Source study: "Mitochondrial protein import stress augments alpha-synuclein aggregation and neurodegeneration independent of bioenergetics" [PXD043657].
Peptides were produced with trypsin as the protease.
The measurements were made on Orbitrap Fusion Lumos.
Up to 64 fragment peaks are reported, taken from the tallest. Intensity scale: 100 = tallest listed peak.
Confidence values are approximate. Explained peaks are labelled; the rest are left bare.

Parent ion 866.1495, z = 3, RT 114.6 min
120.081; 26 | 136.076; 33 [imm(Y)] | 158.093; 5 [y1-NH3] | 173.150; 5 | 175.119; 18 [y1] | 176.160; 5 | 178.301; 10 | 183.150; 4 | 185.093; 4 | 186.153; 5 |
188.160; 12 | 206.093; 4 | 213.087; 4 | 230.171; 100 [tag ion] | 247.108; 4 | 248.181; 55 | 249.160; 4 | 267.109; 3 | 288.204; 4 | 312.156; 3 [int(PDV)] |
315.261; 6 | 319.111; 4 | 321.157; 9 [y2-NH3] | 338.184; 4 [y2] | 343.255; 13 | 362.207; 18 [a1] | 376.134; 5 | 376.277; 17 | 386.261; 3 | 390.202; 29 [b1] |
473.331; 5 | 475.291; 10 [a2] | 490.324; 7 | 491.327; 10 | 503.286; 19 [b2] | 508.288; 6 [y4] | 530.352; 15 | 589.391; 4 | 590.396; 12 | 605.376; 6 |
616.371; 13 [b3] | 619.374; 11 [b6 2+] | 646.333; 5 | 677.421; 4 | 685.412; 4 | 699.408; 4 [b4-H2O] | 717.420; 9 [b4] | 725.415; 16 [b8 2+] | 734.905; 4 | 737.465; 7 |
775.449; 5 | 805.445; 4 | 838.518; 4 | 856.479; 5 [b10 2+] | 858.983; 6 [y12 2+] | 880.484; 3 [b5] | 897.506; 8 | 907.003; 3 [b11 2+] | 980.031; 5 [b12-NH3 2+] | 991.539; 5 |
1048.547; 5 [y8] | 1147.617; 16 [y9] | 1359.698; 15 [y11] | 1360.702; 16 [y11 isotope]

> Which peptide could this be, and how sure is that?
1. [+229.1629]-C[+57.0215]LLTYK[+229.1629]PDVYTYLGIYR (firm, 99%)

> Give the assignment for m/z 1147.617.
m/z: 1147.617 | Ion: y9 | Description: the last 9 residues (VYTYLGIYR), charge 1+

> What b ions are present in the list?
b1, b2, b3, b4, b5, b6, b8, b10 and b11.

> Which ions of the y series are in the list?
y1, y2, y4, y8, y9, y11 and y12.

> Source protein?
UPF0696 protein C11orf68 homolog (Bles03, Q8VD62), residues 246 to 262.